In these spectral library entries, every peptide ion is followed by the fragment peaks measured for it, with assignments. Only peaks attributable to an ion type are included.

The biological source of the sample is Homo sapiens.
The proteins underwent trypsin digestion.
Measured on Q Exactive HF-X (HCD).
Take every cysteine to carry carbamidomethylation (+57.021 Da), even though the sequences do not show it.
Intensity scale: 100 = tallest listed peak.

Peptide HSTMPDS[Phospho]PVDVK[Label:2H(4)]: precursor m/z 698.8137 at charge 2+
> (207.09 39) b(2)-H2O
> (225.10 100) b(2)
> (250.21 78) y(2)
> (308.14 19) b(3)-H2O
> (312.16 11) int. PVD
> (326.15 18) b(3)
> (365.23 29) y(3)
> (429.19 10) a(4)
> (439.18 29) b(4)-H2O
> (457.19 41) b(4)
> (525.22 12) b(10)-H3PO4²⁺
> (561.36 56) y(5)
> (630.38 24) y(6)-H3PO4
> (649.82 48) prec-H3PO4²⁺
> (669.28 13) b(6)
> (689.81 14) prec-H2O²⁺
> (691.24 25) int. PDS[Phospho]PVD
> (728.35 12) y(6)
> (738.29 37) b(7)-H3PO4
> (842.46 46) y(8)-H3PO4
> (934.42 9) b(9)-H3PO4
> (940.44 33) y(8)
> (973.49 12) y(9)-H3PO4
> (1049.44 35) b(10)-H3PO4
> (1071.47 9) y(9)
> (1074.55 30) y(10)-H3PO4
> (1147.42 18) b(10)
> (1161.59 25) y(11)-H3PO4
> (1172.54 13) y(10)
> (1259.54 14) y(11)
ID confidence: 99%

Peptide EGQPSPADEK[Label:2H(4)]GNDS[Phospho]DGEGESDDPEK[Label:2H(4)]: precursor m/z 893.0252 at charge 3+
> (284.13 13) int. PAD
> (287.14 10) a(3)
> (297.12 75) b(3)-H2O
> (315.13 45) b(3)
> (377.23 100) y(3)
> (468.21 14) int. PSPAD
> (492.26 19) y(4)
> (545.29 10) int. PADEK[Label:2H(4)]
> (694.31 30) y(6)
> (880.38 36) y(8)
> (899.39 12) y(17)-H3PO4²⁺
> (956.90 12) y(18)-H3PO4²⁺
> (1040.94 74) y(20)-H3PO4²⁺
> (1066.45 33) y(10)
> (1084.46 11) y(21)-H3PO4²⁺
> (1089.93 38) y(20)²⁺
> (1132.98 99) y(22)-H3PO4²⁺
> (1172.96 10) y(22)-H2O²⁺
> (1181.48 15) y(11)
> (1181.97 33) y(22)²⁺
> (1536.58 16) y(15)-H3PO4
ID confidence: 99%

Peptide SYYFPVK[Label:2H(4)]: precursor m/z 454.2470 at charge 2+
> (217.13 2) int. FP-CO
> (223.11 100) a(2)
> (245.13 3) int. FP
> (250.21 4) y(2)
> (251.10 7) b(2)
> (283.14 7) int. YF-CO
> (299.14 2) int. YY-CO
> (311.14 6) int. YF
> (327.13 1) int. YY
> (329.25 2) y(3)-H2O
> (344.20 2) int. FPV
> (347.26 50) y(3)
> (408.19 3) int. YFP
> (414.17 2) b(3)
> (476.32 1) y(4)-H2O
> (494.33 14) y(4)
> (507.26 1) int. YFPV
> (657.39 19) y(5)
> (820.45 2) y(6)
ID confidence: 99%

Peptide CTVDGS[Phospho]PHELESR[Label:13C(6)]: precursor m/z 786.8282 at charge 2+
> (234.09 26) a(2)
> (244.08 31) b(2)-H2O
> (262.09 39) b(2)
> (268.17 46) y(2)
> (343.14 27) b(3)-H2O
> (361.15 11) b(3)
> (397.21 18) y(3)
> (437.23 9) y(7)²⁺
> (471.74 7) y(8)-H3PO4²⁺
> (476.18 14) b(4)
> (500.25 33) y(9)-H3PO4²⁺
> (510.30 26) y(4)
> (557.77 17) y(10)-H3PO4²⁺
> (607.30 28) y(11)-H3PO4²⁺
> (639.34 24) y(5)
> (657.82 11) y(12)-H3PO4²⁺
> (737.84 100) prec-H3PO4²⁺
> (776.40 16) y(6)
> (778.32 5) prec-NH3²⁺
> (836.34 5) b(8)-H3PO4
> (873.45 67) y(7)
> (942.48 10) y(8)-H3PO4
> (965.38 8) b(9)-H3PO4
> (999.50 58) y(9)-H3PO4
> (1078.47 5) b(10)-H3PO4
> (1097.48 14) y(9)
> (1114.52 71) y(10)-H3PO4
> (1207.51 9) b(11)-H3PO4
> (1212.51 12) y(10)
> (1213.59 40) y(11)-H3PO4
> (1311.58 6) y(11)
ID confidence: 99%